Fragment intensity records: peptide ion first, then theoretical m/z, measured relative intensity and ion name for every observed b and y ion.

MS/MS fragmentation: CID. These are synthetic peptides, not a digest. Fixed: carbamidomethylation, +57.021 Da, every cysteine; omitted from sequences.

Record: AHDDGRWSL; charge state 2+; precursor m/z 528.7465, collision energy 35
209.103 ... 46% b2
219.134 ... 1% y2
324.130 ... 11% b3
326.644 ... 1% b6^2
405.213 ... 4% y3
419.683 ... 8% b7^2
439.157 ... 9% b4
463.199 ... 25% b8^2
493.228 ... 73% y8^2
496.179 ... 2% b5
618.336 ... 18% y5
652.280 ... 4% b6
733.363 ... 26% y6
838.359 ... 3% b7
848.390 ... 100% y7
925.391 ... 1% b8

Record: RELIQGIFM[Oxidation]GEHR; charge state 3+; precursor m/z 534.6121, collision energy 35
175.119 ... 21% y1
249.625 ... 5% y4^2
256.663 ... 3% b4^2
286.151 ... 2% b2
312.178 ... 23% y2
320.692 ... 16% b5^2
323.142 ... 10% y5^2
349.203 ... 31% b6^2
396.677 ... 75% y6^2
399.235 ... 13% b3
405.745 ... 15% b7^2
441.220 ... 10% y3
453.219 ... 16% y7^2
479.279 ... 15% b8^2
481.729 ... 23% y8^2
498.242 ... 80% y4
512.319 ... 59% b4
545.759 ... 2% y9^2
552.797 ... 5% b9^2
581.308 ... 21% b10^2
602.301 ... 3% y10^2
640.378 ... 33% b5
645.277 ... 59% y5
645.829 ... 18% b11^2
658.843 ... 3% y11^2
697.399 ... 100% b6
714.359 ... 92% b12^2
723.364 ... 7% y12^2
792.346 ... 97% y6
810.483 ... 80% b7
905.430 ... 3% y7
957.552 ... 13% b8
962.451 ... 10% y8
1104.587 ... 2% b9
1290.651 ... 2% b11

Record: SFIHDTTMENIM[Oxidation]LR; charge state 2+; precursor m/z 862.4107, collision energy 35
288.203 ... 4% y2
348.192 ... 2% b3
435.238 ... 10% y3
461.728 ... 2% y7^2
467.210 ... 4% b8^2
485.251 ... 23% b4
512.252 ... 4% y8^2
531.732 ... 4% b9^2
548.323 ... 8% y4
588.753 ... 4% b10^2
600.278 ... 27% b5
620.289 ... 10% y10^2
645.295 ... 13% b11^2
662.365 ... 21% y5
688.818 ... 100% y11^2
701.325 ... 15% b6
718.813 ... 6% b12^2
745.361 ... 25% y12^2
775.355 ... 10% b13^2
791.408 ... 21% y6
802.373 ... 21% b7
818.895 ... 38% y13^2
922.448 ... 19% y7
933.413 ... 12% b8
1023.496 ... 23% y8
1062.456 ... 13% b9
1124.544 ... 38% y9
1176.499 ... 13% b10
1239.571 ... 60% y10
1289.583 ... 12% b11
1376.630 ... 13% y11
1436.618 ... 4% b12
1489.714 ... 4% y12
1549.703 ... 6% b13

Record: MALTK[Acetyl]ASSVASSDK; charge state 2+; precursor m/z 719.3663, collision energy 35
262.140 ... 3% y2
316.169 ... 10% b3
349.172 ... 10% y3
373.199 ... 1% b7^2
416.715 ... 1% b8^2
417.217 ... 8% b4
436.204 ... 35% y4
466.250 ... 1% b9^2
507.241 ... 37% y5
511.262 ... 6% y10^2
545.284 ... 1% b11^2
561.786 ... 27% y11^2
587.322 ... 30% b5
606.309 ... 13% y6
618.328 ... 67% y12^2
653.846 ... 6% y13^2
658.359 ... 25% b6
693.341 ... 33% y7
745.391 ... 8% b7
780.373 ... 74% y8
832.423 ... 5% b8
851.411 ... 100% y9
931.492 ... 9% b9
1002.529 ... 18% b10
1021.516 ... 43% y10
1089.561 ... 6% b11
1122.564 ... 46% y11
1235.648 ... 9% y12
1291.620 ... 5% b13
1306.685 ... 2% y13

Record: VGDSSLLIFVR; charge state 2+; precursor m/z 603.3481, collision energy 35
175.119 ... 4% y1
272.124 ... 8% b3
274.187 ... 15% y2
359.156 ... 7% b4
421.256 ... 100% y3
424.274 ... 1% y7^2
446.188 ... 8% b5
525.303 ... 2% y9^2
534.340 ... 73% y4
553.814 ... 2% y10^2
559.272 ... 23% b6
647.424 ... 68% y5
672.356 ... 33% b7
760.508 ... 29% y6
785.440 ... 43% b8
847.540 ... 18% y7
932.509 ... 12% b9
934.572 ... 14% y8
1031.577 ... 11% b10
1049.599 ... 10% y9
1106.620 ... 7% y10

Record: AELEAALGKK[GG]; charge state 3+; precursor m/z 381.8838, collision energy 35
201.087 ... 39% b2
223.640 ... 2% y3^2
261.156 ... 4% y1
280.182 ... 9% y4^2
314.171 ... 9% b3
315.700 ... 6% y5^2
351.219 ... 5% y6^2
389.251 ... 2% y2
415.740 ... 10% y7^2
442.248 ... 7% b9^2
443.214 ... 2% b4
446.272 ... 27% y3
472.282 ... 100% y8^2
514.251 ... 4% b5
536.803 ... 5% y9^2
559.356 ... 11% y4
585.288 ... 9% b6
630.393 ... 5% y5
701.430 ... 12% y6
830.473 ... 1% y7

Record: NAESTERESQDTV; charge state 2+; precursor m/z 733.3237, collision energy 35
219.134 ... 2% y2
315.130 ... 2% b3
334.161 ... 2% y3
402.162 ... 1% b4
462.219 ... 3% y4
503.210 ... 2% b5
549.251 ... 6% y5
566.747 ... 2% b10^2
624.260 ... 14% b11^2
632.252 ... 3% b6
640.784 ... 3% y11^2
674.784 ... 100% b12^2
676.302 ... 2% y12^2
678.294 ... 4% y6
788.353 ... 4% b7
834.395 ... 3% y7
917.396 ... 10% b8
963.438 ... 2% y8
1004.428 ... 7% b9
1064.485 ... 2% y9
1132.487 ... 17% b10
1151.517 ... 7% y10
1247.513 ... 5% b11
1280.560 ... 1% y11

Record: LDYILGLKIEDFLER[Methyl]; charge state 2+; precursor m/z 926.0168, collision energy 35
318.177 ... 1% y2
392.182 ... 14% b3
431.261 ... 1% y3
505.266 ... 8% b4
515.321 ... 1% b9^2
532.293 ... 4% y8^2
578.330 ... 44% y4
617.346 ... 4% y10^2
618.350 ... 4% b5
637.356 ... 5% b11^2
673.888 ... 19% y11^2
675.371 ... 12% b6
693.357 ... 15% y5
710.890 ... 2% b12^2
730.430 ... 8% y12^2
788.455 ... 15% b7
811.961 ... 100% y13^2
822.399 ... 28% y6
869.475 ... 8% y14^2
916.550 ... 28% b8
935.483 ... 44% y7
1029.634 ... 13% b9
1063.578 ... 59% y8
1158.677 ... 7% b10
1176.662 ... 15% y9
1233.684 ... 75% y10
1273.704 ... 34% b11
1346.768 ... 33% y11
1420.772 ... 1% b12
1459.852 ... 2% y12
1662.899 ... 6% b14

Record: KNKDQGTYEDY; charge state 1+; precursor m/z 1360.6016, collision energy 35
486.267 ... 2% b4
614.326 ... 4% b5
671.347 ... 2% b6
772.395 ... 7% b7
875.342 ... 13% y7
935.458 ... 16% b8
990.369 ... 3% y8
1064.501 ... 29% b9
1118.464 ... 20% y9
1179.528 ... 100% b10
1232.507 ... 26% y10

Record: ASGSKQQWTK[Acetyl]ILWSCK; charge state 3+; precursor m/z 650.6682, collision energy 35
290.631 ... 1% y4^2
303.130 ... 2% b4
307.143 ... 9% y2
347.173 ... 2% y5^2
394.175 ... 53% y3
403.715 ... 2% y6^2
431.225 ... 3% b5
437.214 ... 5% b8^2
487.738 ... 9% b9^2
488.768 ... 8% y7^2
539.292 ... 9% y8^2
559.283 ... 6% b6
572.791 ... 35% b10^2
580.255 ... 100% y4
629.333 ... 71% b11^2
632.331 ... 26% y9^2
685.875 ... 100% b12^2
687.342 ... 9% b7
693.339 ... 50% y5
696.361 ... 1% y10^2
760.390 ... 3% y11^2
778.915 ... 73% b13^2
806.423 ... 38% y6
822.431 ... 16% b14^2
824.437 ... 3% y12^2
867.953 ... 2% y13^2
873.421 ... 8% b8
896.464 ... 31% y14^2
902.446 ... 26% b15^2
939.980 ... 3% y15^2
974.469 ... 5% b9
976.528 ... 15% y7
1077.576 ... 7% y8
1144.575 ... 2% b10

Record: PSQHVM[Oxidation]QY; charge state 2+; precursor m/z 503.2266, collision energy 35
182.081 ... 9% y1
185.092 ... 3% b2
275.143 ... 3% b5^2
310.140 ... 26% y2
313.151 ... 7% b3
348.660 ... 14% b6^2
412.690 ... 100% b7^2
450.210 ... 31% b4
454.700 ... 1% y7^2
457.175 ... 70% y3
549.278 ... 81% b5
556.244 ... 18% y4
693.302 ... 9% y5
696.313 ... 63% b6
821.361 ... 3% y6
824.372 ... 15% b7
908.393 ... 6% y7

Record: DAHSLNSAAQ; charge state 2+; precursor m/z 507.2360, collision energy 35
147.076 ... 12% y1
218.114 ... 28% y2
289.151 ... 3% y3
324.130 ... 2% b3
376.183 ... 8% y4
398.683 ... 2% b8^2
411.162 ... 2% b4
434.201 ... 12% b9^2
449.723 ... 2% y9^2
490.226 ... 27% y5
524.246 ... 4% b5
638.289 ... 13% b6
690.342 ... 2% y7
725.321 ... 8% b7
796.358 ... 42% b8
867.396 ... 100% b9

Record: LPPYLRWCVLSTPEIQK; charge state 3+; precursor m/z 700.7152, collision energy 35
211.144 ... 2% b2
543.781 ... 2% b8^2
593.315 ... 8% b9^2
614.351 ... 4% y5
649.858 ... 10% b10^2
693.374 ... 2% b11^2
715.398 ... 2% y6
743.897 ... 2% b12^2
802.430 ... 7% y7
815.443 ... 2% y13^2
913.487 ... 2% b15^2
915.515 ... 4% y8
945.501 ... 100% y15^2
977.516 ... 2% b16^2

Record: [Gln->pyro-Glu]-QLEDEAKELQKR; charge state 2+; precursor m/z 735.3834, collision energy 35
225.123 ... 3% b2
303.214 ... 7% y2
354.166 ... 5% b3
401.251 ... 6% y6^2
431.272 ... 18% y3
436.769 ... 25% y7^2
469.193 ... 20% b4
501.291 ... 44% y8^2
544.357 ... 64% y4
558.804 ... 38% y9^2
598.235 ... 13% b5
623.325 ... 10% y10^2
669.273 ... 8% b6
673.399 ... 100% y5
797.368 ... 2% b7
801.494 ... 61% y6
872.531 ... 55% y7
926.410 ... 18% b8
1001.574 ... 7% y8
1039.494 ... 6% b9
1116.601 ... 6% y9
1167.553 ... 4% b10
1295.648 ... 19% b11